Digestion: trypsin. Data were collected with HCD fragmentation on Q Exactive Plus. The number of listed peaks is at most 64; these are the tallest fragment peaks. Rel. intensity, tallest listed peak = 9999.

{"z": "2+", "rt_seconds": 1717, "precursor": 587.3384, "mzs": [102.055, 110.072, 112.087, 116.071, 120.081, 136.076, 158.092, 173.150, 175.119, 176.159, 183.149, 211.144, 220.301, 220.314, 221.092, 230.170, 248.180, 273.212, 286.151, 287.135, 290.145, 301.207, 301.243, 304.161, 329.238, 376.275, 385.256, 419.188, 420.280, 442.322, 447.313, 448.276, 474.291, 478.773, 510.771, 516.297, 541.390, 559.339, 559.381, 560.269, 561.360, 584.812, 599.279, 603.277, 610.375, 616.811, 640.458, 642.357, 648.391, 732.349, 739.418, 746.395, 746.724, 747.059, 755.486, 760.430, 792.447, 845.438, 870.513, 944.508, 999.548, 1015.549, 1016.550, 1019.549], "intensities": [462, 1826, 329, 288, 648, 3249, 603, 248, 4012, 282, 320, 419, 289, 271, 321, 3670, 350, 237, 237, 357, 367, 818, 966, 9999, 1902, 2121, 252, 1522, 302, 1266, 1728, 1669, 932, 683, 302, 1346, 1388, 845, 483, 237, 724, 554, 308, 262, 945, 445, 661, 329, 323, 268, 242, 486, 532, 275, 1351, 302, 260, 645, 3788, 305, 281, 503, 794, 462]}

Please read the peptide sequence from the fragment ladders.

With m/z 587.3384 and charge 2+, the precursor has a neutral mass of 1172.662 Da.

y series, read from the C-terminus, starting from water plus a proton (19.018):
y1 175.119: +156.101 = R
y2 304.161: +129.042 = E
y3 419.188: +115.027 = D
y? 732.349: +313.161 = unidentified residues
y? 845.438: +113.089 = L/I
MH+ exceeds the last y ion by 328.23, corresponding to V with the terminal +229.16

The b ions, taken from the N-terminus, build up from a proton (1.007):
b1 329.238: +328.231 = V with the terminal +229.16
b2 442.322: +113.084 = L/I
b3 541.390: +99.068 = V
b4 640.458: +99.068 = V
b5 755.486: +115.028 = D
b6 870.513: +115.027 = D
b7 999.548: +129.035 = E
Whole peptide (MH+, less water) minus the last b ion: 156.11 = R

(+229.16)-VLVVDDER is the matched peptide, and its calculated mass is 1172.660 Da. The ladders do not distinguish L from I.

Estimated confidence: very strong
Peaks accounted for: 102.06 [immonium E], 112.09 [immonium R-NH3], 158.09 [y1-NH3], 175.12 [y1], 230.17 [cleaved tag], 286.15 [y2-H2O], 287.14 [y2-NH3], 301.24 [a1], 304.16 [y2], 329.24 [b1], 419.19 [y3], 442.32 [b2], 541.39 [b3], 640.46 [b4], 732.35 [y6], 755.49 [b5], 845.44 [y7], 870.51 [b6], 999.55 [b7]